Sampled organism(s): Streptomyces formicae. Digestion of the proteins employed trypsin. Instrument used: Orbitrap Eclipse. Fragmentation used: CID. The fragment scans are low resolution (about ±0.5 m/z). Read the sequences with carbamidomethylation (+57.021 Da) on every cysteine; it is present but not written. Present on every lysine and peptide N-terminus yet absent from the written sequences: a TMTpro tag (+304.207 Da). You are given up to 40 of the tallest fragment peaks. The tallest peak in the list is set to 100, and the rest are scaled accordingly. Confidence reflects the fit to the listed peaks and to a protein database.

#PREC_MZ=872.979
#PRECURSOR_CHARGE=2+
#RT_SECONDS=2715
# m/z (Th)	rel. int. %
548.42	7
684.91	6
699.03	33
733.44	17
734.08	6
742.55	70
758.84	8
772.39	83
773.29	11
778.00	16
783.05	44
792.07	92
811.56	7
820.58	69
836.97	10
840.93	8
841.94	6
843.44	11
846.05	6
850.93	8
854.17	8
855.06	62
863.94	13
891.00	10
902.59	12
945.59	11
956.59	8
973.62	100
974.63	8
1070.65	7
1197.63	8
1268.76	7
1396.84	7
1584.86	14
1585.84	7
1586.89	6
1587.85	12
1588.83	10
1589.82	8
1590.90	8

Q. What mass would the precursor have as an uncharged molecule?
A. Applying (m/z − 1.00728) × 2 yields 1743.943 Da.

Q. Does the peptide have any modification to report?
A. No reportable modification.

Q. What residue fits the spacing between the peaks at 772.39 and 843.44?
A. Taking the difference yields 71.05, in agreement with alanine (A), residue mass 71.04.

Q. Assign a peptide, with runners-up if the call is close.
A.
1) SRPGTVAPPTQSVGS: almost certain, 99%

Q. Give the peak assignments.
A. 772.39 y8; 843.44 y9; 1197.63 y13; 548.42 b2; 902.59 b6; 973.62 b7; 1070.65 b8; 1268.76 b10; 1396.84 b11; 699.03 b11^2+; 742.55 b12^2+; 792.07 b13^2+; 820.58 b14^2+; 956.59 b7-NH3; 945.59 a7; 863.94 precursor-H2O^2+; 773.29 y8 M+1; 974.63 b7 M+1